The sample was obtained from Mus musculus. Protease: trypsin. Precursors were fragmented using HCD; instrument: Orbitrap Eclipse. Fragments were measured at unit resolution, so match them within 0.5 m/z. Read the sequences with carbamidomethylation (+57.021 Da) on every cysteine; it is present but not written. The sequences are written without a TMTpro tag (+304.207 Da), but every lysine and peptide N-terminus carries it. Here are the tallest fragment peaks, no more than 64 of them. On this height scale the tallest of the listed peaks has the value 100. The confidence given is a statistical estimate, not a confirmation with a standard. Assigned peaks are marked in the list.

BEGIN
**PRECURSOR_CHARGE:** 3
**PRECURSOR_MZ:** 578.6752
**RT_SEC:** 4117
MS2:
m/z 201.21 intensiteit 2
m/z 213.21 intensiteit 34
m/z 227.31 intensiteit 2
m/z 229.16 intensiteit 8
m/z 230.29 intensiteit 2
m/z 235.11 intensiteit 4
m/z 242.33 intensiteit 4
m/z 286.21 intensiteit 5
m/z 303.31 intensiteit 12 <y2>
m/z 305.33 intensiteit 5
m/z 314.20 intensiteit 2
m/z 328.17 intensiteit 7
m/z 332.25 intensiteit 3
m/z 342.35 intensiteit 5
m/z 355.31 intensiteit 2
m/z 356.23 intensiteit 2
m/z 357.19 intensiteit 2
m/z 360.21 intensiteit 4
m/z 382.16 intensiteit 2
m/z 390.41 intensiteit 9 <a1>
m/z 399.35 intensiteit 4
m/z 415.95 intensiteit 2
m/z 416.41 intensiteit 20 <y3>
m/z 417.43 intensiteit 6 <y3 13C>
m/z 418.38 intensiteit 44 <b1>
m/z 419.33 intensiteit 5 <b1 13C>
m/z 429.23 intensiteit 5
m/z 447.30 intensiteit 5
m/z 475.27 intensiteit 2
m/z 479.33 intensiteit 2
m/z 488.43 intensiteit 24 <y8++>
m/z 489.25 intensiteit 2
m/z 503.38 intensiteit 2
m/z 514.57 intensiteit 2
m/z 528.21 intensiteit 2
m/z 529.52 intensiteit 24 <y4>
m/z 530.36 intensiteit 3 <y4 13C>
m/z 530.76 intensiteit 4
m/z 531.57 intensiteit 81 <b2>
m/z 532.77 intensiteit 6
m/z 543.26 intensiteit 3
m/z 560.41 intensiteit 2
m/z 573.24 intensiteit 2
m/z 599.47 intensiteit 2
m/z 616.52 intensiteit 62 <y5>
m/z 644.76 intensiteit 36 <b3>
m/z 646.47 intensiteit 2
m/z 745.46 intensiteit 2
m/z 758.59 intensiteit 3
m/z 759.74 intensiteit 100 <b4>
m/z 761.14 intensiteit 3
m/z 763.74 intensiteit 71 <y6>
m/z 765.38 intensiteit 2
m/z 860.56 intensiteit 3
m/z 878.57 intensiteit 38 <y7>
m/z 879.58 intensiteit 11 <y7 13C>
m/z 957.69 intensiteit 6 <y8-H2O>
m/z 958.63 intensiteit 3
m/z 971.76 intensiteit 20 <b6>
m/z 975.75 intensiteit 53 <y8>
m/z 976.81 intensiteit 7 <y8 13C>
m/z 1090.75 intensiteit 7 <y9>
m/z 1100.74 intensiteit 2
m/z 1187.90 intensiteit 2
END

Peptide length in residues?
It contains 12 residues.

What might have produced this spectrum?
LLLDPDFSLLQR - 99%

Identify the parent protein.
WD repeat-containing protein 11 (Wdr11, Q8K1X1), residues 900 to 911.

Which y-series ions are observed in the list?
y2, y3, y4, y5, y6, y7, y8 and y9.